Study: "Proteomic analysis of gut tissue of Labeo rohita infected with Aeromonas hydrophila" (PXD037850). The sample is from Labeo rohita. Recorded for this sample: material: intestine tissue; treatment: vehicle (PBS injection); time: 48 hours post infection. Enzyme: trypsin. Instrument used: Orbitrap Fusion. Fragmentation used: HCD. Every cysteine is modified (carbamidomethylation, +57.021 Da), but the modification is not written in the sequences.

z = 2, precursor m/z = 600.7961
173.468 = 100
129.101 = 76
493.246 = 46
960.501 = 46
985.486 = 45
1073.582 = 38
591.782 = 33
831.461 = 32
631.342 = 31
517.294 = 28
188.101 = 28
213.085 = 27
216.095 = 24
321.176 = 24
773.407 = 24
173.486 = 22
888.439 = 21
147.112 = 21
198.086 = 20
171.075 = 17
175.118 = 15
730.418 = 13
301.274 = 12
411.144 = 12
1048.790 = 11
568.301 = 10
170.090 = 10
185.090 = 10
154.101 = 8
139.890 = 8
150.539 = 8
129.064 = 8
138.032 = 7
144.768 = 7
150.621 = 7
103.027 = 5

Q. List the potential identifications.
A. QSPDAANPVSSK (prob. 0.99)

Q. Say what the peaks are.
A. y1 at 147.112, y3 at 321.176, y5 at 517.294, y6 at 631.342, y8 at 773.407, y9 at 888.439, y10 at 985.486, y10++ at 493.246, b2 at 216.095, y1-H2O at 129.101, b2-H2O at 198.086, b4-NH3 at 411.144, a2 at 188.101, precursor-H2O++ at 591.782, internal-SP at 185.090, internal-PD at 213.085
Probable co-eluting peptide: KLETVQTQVR (2+), giving y1 at 175.118, y6 at 730.418, y7 at 831.461, y8 at 960.501, y9 at 1073.582